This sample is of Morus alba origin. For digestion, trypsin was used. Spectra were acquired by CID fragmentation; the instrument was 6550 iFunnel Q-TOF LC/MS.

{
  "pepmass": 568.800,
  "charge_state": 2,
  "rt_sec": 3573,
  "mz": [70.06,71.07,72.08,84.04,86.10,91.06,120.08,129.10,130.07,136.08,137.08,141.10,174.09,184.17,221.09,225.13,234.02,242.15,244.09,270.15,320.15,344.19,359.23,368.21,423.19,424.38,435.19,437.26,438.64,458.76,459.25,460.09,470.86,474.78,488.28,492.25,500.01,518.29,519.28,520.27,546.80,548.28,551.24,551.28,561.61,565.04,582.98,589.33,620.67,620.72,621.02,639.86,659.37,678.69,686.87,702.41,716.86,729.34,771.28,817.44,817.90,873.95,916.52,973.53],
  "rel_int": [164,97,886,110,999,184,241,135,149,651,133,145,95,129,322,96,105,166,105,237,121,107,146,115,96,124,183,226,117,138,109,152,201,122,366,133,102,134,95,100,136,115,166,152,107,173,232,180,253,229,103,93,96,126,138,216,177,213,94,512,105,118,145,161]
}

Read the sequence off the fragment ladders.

With a charge of 2+, the precursor at m/z 568.800 amounts to 1135.585 Da as a neutral molecule.

Reading from the C-terminal end, the y series starts at water plus a proton (19.018):
y 359.23: +340.21 = a gap that this step does not resolve
y 488.28: +129.05 = E
y 589.33: +101.05 = T
y 702.41: +113.08 = L/I
y 817.44: +115.03 = D
y 916.52: +99.08 = V
y 973.53: +57.01 = G
Subtracting the last y ion from MH+: 163.06 = Y

The b ions, taken from the N-terminus, build up from a proton (1.007):
b2 221.09: +220.08 = maybe G + Y; order not shown
b4 435.19: +214.10 = maybe D + V; order not shown
b5 548.28: +113.09 = L/I

From these steps alone: YGVDLTE{340.21}. Mass does not tell L from I, so L stands for either.

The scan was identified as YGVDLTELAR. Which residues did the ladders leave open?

Gap 340.21 -> LAR (340.222)
Peptide mass: 1135.587 Da (calculated).

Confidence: almost certain
Labelled peaks: 72.08 immonium V, 84.04 immonium E-H2O, 86.10 immonium L/I, 136.08 immonium Y, 137.08 immonium Y 13C, 221.09 b2+, 359.23 y3+, 435.19 b4+, 458.76 y8++, 488.28 y4+, 520.27 a5+, 548.28 b5+, 589.33 y5+, 702.41 y6+, 817.44 y7+, 916.52 y8+, 973.53 y9+